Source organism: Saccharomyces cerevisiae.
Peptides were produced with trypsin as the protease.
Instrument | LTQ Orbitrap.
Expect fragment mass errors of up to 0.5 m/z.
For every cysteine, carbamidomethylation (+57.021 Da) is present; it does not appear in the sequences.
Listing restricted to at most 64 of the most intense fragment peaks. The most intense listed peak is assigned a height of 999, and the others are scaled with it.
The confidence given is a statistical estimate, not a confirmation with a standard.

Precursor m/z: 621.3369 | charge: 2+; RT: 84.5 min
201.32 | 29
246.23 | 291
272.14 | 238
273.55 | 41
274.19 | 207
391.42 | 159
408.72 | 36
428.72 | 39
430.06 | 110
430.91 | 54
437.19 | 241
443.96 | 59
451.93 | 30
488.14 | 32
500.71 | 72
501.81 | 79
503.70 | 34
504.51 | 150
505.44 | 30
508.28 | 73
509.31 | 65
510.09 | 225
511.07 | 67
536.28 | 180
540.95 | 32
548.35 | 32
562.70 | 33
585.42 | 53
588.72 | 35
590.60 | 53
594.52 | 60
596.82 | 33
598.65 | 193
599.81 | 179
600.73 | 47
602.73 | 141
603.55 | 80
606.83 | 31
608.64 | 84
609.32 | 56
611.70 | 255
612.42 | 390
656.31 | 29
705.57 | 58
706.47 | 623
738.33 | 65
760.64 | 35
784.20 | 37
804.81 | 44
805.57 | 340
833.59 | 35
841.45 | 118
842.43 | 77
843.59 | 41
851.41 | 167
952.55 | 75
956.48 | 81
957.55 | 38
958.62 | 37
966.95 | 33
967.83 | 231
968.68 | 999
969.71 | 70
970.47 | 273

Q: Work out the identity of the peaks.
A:
968.68 y8
706.47 y6
612.42 p-H2O^2
805.57 y7
246.23 a2
437.19 b3
274.19 b2
536.28 b4
851.41 b7
391.42 y3
504.51 y4
508.28 a4
969.71 y8 M+1
738.33 b6
505.44 y4 M+1

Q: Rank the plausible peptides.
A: CIYVSDILPR[+6.0201] (0.99)

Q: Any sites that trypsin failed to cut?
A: No, none.